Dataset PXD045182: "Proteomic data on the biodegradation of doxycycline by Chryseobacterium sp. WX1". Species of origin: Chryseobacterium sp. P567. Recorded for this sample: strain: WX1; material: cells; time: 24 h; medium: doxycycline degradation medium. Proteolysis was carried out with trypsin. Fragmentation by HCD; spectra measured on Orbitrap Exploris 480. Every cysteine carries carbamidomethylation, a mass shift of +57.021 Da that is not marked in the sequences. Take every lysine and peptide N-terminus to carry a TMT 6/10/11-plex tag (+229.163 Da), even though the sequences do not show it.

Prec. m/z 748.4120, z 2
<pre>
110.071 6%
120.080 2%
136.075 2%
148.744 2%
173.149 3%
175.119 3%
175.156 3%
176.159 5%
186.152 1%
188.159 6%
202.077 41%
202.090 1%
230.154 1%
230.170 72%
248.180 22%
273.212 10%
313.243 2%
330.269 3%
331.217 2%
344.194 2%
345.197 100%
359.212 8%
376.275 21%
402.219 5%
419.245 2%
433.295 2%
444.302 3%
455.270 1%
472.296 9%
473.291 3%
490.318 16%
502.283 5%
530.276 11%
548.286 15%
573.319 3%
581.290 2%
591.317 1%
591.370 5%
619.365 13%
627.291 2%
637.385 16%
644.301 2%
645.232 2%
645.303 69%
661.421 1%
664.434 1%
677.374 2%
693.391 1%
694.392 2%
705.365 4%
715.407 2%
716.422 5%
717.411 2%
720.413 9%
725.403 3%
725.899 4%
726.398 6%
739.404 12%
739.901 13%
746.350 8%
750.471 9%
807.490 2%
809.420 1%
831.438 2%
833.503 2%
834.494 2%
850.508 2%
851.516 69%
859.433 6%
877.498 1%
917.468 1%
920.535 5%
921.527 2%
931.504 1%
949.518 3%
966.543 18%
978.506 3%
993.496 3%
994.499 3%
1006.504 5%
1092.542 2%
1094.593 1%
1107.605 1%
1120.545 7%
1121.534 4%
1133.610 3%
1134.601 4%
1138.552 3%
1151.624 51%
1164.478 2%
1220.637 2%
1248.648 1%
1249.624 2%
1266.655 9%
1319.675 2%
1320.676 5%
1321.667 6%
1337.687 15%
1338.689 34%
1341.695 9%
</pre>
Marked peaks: 376.275 (y1 +K), 490.318 (y2 +N), 637.385 (y3 +F), 750.471 (y4 +L), 851.516 (y5 +T), 966.543 (y6 +N[+0.9840]), 1094.593 (y7 +Q), 1151.624 (y8 +G), 345.197 (b1 +N[+0.9840]), 402.219 (b2 +G), 530.276 (b3 +Q), 645.303 (b4 +N[+0.9840]), 746.350 (b5 +T), 859.433 (b6 +L), 1006.504 (b7 +F), 1120.545 (b8 +N), 473.291 (y2-NH3), 833.503 (y5-H2O), 834.494 (y5-NH3), 949.518 (y6-NH3), 1133.610 (y8-H2O), 1134.601 (y8-NH3), 627.291 (b4-H2O), 502.283 (a3), 831.438 (a6), 978.506 (a7), 739.404 (p-H2O++), 739.901 (p-NH3++), 120.080 (F immonium), 230.170 (intact tag)
First choice: N[+0.9840]GQN[+0.9840]TLFNK
Conf.: secure
Lower-ranked matches: -
PTMs: deamidation on N1 and deamidation on N4; Chemical formula: C60[13C]8H108N14[15N]2O21; Calculated mass: 1494.8084 Da; Intensity explained: 61%; Cleavages seen: 8 of 8; Measured neutral mass: 1494.809 Da